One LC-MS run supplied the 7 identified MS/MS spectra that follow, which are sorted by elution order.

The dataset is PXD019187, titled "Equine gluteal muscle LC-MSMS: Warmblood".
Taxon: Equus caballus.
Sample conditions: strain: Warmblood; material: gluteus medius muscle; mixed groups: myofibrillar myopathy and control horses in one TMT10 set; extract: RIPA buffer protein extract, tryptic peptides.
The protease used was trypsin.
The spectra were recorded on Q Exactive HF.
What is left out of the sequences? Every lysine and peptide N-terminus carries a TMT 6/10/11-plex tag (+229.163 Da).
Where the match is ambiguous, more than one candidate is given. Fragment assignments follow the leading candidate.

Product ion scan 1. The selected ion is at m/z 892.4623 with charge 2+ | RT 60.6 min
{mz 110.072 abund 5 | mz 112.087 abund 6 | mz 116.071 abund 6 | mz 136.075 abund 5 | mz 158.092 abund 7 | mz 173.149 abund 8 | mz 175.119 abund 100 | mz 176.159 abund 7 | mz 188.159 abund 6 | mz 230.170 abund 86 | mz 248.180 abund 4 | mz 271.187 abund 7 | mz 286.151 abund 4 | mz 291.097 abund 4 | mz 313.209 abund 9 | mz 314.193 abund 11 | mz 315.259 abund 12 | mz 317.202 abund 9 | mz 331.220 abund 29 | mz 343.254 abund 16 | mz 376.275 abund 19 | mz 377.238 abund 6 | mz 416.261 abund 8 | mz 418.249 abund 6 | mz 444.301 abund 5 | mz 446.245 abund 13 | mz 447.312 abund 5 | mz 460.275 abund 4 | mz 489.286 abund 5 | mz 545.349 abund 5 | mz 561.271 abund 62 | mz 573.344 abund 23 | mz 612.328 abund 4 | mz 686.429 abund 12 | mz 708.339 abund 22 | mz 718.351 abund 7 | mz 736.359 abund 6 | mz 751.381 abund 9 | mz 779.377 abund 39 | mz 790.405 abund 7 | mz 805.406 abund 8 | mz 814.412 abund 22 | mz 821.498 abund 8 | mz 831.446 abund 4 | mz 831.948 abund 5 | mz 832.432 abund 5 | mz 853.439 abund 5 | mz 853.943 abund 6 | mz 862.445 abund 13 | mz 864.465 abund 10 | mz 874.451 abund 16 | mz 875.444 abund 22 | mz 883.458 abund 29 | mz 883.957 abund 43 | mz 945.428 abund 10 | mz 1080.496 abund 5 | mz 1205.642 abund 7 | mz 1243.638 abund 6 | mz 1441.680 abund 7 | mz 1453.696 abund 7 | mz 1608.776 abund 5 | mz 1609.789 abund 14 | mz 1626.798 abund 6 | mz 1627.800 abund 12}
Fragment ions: y1 = 175.119; y2 = 331.220; y10++ = 612.328; b1 = 317.202; b2 = 446.245; b3 = 561.271; b4 = 708.339; b5 = 779.377; b11 = 1453.696; b12++ = 805.406; y1-NH3 = 158.092; y2-H2O = 313.209; y2-NH3 = 314.193; y7-NH3 = 875.444; y10-H2O = 1205.642; b6-H2O = 874.451; a2 = 418.249; a5 = 751.381; p-H2O++ = 883.458; internal PSYVDR = 718.351; imm(R-NH3) = 112.087; imm(Y) = 136.075; intact tag = 230.170; p-H2O++ isotope = 883.957
Best match: SEDFALPSYVDRR
Estimated probability: 0.99
Alternatives: none
Formula: C76[13C]4H123N20[15N]O25 | Monoisotopic mass: 1782.9104 Da | Mass error: -0.2 ppm | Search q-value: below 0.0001 | Observed mass: 1782.910 Da

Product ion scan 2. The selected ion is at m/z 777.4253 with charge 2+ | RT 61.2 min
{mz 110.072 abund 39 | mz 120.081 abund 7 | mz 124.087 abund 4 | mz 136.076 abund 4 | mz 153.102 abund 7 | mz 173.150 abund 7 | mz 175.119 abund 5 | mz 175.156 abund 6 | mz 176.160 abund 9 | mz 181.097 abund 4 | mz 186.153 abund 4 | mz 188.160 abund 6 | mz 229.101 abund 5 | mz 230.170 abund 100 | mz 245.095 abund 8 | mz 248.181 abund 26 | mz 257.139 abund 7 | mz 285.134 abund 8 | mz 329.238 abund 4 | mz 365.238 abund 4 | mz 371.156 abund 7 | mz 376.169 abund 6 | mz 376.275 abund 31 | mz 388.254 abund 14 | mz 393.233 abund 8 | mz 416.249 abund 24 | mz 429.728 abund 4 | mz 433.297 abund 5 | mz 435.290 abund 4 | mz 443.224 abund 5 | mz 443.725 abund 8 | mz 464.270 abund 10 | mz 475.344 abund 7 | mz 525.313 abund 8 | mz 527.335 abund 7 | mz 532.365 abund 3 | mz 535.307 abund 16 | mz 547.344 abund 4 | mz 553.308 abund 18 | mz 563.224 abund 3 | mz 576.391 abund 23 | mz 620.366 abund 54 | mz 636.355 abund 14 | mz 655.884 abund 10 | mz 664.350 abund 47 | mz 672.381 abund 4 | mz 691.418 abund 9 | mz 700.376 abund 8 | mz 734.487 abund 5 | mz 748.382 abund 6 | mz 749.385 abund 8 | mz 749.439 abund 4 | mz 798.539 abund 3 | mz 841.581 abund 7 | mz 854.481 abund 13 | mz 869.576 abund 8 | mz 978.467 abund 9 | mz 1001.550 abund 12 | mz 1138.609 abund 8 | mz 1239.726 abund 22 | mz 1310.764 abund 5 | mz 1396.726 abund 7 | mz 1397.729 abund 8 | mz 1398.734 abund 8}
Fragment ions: y1 = 376.275; y2 = 475.344; y3 = 576.391; y4 = 691.418; y5 = 854.481; y6 = 1001.550; y7 = 1138.609; b1 = 416.249; b2 = 553.308; b3 = 700.376; b5 = 978.467; a1 = 388.254; a2 = 525.313; a3 = 672.381; internal HFYD = 563.224; imm(H) = 110.072; imm(F) = 120.081; imm(Y) = 136.076; intact tag = 230.170
Best match: WHFYDTVK
Estimated probability: 0.99
Alternatives: none
Formula: C70[13C]8H110N14[15N]2O17 | Monoisotopic mass: 1552.8444 Da | Mass error: -5.4 ppm | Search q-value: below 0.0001 | Observed mass: 1552.836 Da

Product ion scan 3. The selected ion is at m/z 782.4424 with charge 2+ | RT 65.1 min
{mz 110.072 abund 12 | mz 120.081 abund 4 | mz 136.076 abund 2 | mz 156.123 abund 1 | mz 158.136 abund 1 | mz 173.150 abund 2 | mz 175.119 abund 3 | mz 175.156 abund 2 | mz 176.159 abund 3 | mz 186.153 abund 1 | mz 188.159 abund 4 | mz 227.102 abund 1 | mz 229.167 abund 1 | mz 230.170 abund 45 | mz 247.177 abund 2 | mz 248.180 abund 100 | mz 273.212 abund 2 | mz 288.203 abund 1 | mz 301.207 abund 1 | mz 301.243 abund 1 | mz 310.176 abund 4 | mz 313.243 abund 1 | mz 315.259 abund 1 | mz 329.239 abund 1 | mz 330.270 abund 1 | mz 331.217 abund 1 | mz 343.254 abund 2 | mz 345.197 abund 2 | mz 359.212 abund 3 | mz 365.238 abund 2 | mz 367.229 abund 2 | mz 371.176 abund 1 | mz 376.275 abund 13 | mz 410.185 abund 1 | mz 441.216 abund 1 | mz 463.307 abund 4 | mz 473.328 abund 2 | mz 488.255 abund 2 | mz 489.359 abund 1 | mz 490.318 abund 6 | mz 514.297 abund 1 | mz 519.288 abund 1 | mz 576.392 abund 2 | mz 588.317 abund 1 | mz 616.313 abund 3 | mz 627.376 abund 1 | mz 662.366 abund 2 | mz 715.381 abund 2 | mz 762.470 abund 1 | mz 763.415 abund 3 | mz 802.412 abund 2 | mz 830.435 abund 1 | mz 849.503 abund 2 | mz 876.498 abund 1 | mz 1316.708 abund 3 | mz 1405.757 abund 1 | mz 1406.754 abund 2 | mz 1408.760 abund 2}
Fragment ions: y1 = 376.275; y2 = 463.307; y3 = 576.392; y4 = 762.470; y5 = 849.503; b1 = 359.212; b2 = 488.255; b3 = 616.313; b4 = 715.381; b5 = 802.412; a1 = 331.217; a3 = 588.317; intact tag = 230.170
Best match: EEQVSWLSK
Estimated probability: 0.90
Alternatives: none
Formula: C65[13C]8H116N14[15N]2O21 | Monoisotopic mass: 1562.8710 Da | Mass error: -0.5 ppm | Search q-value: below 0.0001 | Observed mass: 1562.870 Da

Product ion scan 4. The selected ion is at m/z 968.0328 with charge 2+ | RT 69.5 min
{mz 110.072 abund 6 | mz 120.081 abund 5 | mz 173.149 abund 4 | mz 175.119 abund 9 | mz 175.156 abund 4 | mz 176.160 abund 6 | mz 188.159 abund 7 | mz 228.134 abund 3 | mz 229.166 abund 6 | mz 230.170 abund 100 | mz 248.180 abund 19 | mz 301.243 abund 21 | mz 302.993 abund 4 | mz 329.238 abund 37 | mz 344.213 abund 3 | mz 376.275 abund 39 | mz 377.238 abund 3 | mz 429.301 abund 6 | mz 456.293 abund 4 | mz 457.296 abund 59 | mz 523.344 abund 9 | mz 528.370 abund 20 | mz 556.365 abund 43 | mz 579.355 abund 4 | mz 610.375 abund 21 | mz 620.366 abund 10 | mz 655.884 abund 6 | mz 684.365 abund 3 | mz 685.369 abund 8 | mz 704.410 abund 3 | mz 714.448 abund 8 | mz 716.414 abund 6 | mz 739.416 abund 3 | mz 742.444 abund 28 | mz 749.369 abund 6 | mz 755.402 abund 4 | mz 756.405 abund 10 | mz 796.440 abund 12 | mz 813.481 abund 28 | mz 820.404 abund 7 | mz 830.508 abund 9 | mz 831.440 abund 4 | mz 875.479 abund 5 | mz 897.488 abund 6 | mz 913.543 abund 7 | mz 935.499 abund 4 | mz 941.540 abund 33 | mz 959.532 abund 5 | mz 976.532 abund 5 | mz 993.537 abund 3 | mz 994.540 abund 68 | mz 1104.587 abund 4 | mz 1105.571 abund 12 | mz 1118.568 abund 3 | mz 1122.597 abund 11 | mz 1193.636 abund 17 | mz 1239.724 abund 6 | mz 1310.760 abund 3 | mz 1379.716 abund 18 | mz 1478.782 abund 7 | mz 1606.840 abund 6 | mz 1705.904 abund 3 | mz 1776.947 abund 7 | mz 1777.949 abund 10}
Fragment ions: y1 = 376.275; y2 = 523.344; y3 = 610.375; y4 = 739.416; y5 = 796.440; y6 = 897.488; y7 = 994.540; y8 = 1122.597; y9 = 1193.636; y10 = 1379.716; y11 = 1478.782; y12 = 1606.840; b1 = 329.238; b2 = 457.296; b3 = 556.365; b4 = 742.444; b5 = 813.481; b6 = 941.540; y7-H2O = 976.532; y8-H2O = 1104.587; y8-NH3 = 1105.571; a1 = 301.243; a2 = 429.301; a3 = 528.370; a4 = 714.448; a6 = 913.543; p-NH3++ = 959.532; internal QV = 228.134; imm(F) = 120.081; intact tag = 230.170
Best match: VQVWAQPTGESFK
Estimated probability: 0.99
Alternatives: none
Formula: C84[13C]8H141N19[15N]2O24 | Monoisotopic mass: 1934.0667 Da | Mass error: -8.1 ppm | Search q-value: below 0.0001 | Observed mass: 1934.051 Da

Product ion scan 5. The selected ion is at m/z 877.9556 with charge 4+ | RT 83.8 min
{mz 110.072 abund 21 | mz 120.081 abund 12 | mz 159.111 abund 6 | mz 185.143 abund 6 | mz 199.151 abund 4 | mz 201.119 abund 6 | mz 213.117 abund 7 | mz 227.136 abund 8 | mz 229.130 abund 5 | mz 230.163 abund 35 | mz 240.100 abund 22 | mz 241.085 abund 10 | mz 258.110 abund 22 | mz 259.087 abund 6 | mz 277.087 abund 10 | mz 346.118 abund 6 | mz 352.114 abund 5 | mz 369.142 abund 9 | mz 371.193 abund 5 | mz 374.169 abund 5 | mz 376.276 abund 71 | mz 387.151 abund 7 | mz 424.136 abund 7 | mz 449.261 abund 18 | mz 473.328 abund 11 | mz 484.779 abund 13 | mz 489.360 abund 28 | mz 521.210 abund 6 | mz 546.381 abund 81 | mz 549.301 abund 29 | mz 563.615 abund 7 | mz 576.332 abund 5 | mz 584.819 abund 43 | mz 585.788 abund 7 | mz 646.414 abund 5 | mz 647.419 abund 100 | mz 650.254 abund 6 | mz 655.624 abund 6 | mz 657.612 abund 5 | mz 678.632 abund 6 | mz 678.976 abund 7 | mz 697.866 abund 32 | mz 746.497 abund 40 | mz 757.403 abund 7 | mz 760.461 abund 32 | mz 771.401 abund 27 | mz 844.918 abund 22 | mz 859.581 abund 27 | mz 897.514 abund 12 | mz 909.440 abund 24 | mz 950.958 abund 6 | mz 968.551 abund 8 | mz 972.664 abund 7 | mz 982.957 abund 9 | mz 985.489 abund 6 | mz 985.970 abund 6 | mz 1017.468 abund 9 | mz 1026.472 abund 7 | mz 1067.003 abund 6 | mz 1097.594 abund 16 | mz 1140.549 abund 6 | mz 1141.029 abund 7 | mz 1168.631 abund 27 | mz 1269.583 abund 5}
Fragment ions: y1 = 376.276; y2 = 489.360; y3 = 546.381; y5 = 746.497; y6 = 859.581; y7 = 972.664; b3 = 576.332; b5 = 760.461; b6 = 897.514; b6++ = 449.261; b7 = 968.551; b7++ = 484.779; b8 = 1097.594; b8++ = 549.301; b9 = 1168.631; b9++ = 584.819; b11++ = 697.866; b12++ = 771.401; b13++ = 844.918; b14++ = 909.440; b15++ = 982.957; b16++ = 1026.472; b16-H2O++ = 1017.468; b17-H2O++ = 1067.003; internal EQ-H2O = 240.100; internal EQ = 258.110; internal M(+15.99)E = 277.087; internal EQE-H2O = 369.142; internal QEI = 371.193; internal PEF = 374.169; internal EQE = 387.151; internal PEFM(+15.99) = 521.210; imm(H) = 110.072; imm(F) = 120.081
Best match: QFAAIHAEAPEFM(+15.99)EM(+15.99)SVEQEILVTGIK
Estimated probability: 0.99
Alternatives: none
Formula: C151[13C]8H252N34[15N]2O48S2 | Monoisotopic mass: 3507.8035 Da | Mass error: -2.9 ppm | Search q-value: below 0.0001 | Observed mass: 3507.793 Da

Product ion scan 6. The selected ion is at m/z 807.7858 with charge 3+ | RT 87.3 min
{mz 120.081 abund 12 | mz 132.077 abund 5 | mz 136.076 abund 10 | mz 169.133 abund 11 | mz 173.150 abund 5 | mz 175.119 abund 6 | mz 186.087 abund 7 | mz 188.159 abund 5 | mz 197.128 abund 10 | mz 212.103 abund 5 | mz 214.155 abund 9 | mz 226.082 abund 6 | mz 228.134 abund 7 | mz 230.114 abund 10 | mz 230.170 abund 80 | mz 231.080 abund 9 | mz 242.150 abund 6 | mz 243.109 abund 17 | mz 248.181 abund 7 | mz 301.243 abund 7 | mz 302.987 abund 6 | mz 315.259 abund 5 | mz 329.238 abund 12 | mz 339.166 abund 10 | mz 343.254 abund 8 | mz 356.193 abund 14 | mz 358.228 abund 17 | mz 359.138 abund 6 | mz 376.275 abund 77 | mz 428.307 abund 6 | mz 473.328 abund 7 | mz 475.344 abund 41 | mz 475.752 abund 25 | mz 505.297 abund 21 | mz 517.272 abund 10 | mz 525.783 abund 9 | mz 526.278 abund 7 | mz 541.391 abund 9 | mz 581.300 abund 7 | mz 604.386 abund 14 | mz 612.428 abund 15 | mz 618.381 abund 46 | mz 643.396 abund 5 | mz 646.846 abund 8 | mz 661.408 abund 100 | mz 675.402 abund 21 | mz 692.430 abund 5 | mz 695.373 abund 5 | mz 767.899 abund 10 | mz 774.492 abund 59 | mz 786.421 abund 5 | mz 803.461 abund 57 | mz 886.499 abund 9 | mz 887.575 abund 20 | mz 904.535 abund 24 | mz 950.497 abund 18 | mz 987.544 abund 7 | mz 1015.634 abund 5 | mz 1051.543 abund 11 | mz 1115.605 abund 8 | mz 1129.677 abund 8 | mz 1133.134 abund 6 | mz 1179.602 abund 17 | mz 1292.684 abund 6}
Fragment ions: y1 = 376.275; y2 = 475.344; y3 = 604.386; y4 = 661.408; y5 = 774.492; y6 = 887.575; y7 = 1015.634; y8 = 1129.677; b1 = 358.228; b2 = 505.297; b3 = 618.381; b4 = 675.402; b5 = 803.461; b6 = 950.497; b7 = 1051.543; b8 = 1179.602; b9 = 1292.684; y4-H2O = 643.396; b6-CH4SO = 886.499; b7-CH4SO = 987.544; b8-CH4SO = 1115.605; internal GQ = 186.087; internal TQ-H2O = 212.103; internal QL-CO = 214.155; internal LN = 228.134; internal TQ = 230.114; internal QL = 242.150; internal NQ = 243.109; internal QLN = 356.193; imm(F) = 120.081; intact tag = 230.170
Best match: QFLGQM(+15.99)TQLNQLLGEVK
Estimated probability: 0.99
Alternatives: none
Formula: C102[13C]8H183N25[15N]2O31S | Monoisotopic mass: 2420.3503 Da | Mass error: -6.1 ppm | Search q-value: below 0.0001 | Observed mass: 2420.336 Da

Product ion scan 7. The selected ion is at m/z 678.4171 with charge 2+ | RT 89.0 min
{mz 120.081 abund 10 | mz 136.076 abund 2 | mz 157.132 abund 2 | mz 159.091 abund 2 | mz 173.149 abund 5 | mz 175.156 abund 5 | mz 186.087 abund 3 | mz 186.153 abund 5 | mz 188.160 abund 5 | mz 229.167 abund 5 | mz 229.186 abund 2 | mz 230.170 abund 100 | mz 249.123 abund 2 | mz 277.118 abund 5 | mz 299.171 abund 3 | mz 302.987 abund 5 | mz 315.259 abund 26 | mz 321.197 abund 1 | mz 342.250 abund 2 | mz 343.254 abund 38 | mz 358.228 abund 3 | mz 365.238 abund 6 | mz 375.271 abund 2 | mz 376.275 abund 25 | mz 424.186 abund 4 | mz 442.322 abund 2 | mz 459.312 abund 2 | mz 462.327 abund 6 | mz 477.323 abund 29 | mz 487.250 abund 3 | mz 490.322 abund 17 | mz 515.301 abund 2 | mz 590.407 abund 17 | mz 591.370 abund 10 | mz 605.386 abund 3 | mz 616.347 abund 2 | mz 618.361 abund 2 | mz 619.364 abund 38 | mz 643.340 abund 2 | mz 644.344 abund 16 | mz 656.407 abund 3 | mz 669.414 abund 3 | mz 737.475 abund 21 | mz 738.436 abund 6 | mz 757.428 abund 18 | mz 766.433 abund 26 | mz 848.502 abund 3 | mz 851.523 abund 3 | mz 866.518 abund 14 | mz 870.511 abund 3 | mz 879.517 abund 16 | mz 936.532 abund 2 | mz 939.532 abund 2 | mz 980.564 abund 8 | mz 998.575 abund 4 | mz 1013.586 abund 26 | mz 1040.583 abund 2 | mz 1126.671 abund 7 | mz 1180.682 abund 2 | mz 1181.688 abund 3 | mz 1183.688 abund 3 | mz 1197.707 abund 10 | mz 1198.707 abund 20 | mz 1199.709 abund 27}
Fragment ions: y1 = 376.275; y2 = 477.323; y3 = 590.407; y4 = 737.475; y5 = 866.518; y6 = 1013.586; b1 = 343.254; b2 = 490.322; b3 = 619.364; b4 = 766.433; b5 = 879.517; b6 = 980.564; y2-H2O = 459.312; y5-H2O = 848.502; a1 = 315.259; a2 = 462.327; a3 = 591.370; a4 = 738.436; a5 = 851.523; p-H2O++ = 669.414; internal FE-CO = 249.123; internal FE = 277.118; internal FEF = 424.186; imm(F) = 120.081; intact tag = 230.170
Best match: LFEFLTK
Estimated probability: 0.99
Alternatives: none
Formula: C61[13C]8H108N10[15N]2O15 | Monoisotopic mass: 1354.8266 Da | Mass error: -5.1 ppm | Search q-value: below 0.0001 | Observed mass: 1354.820 Da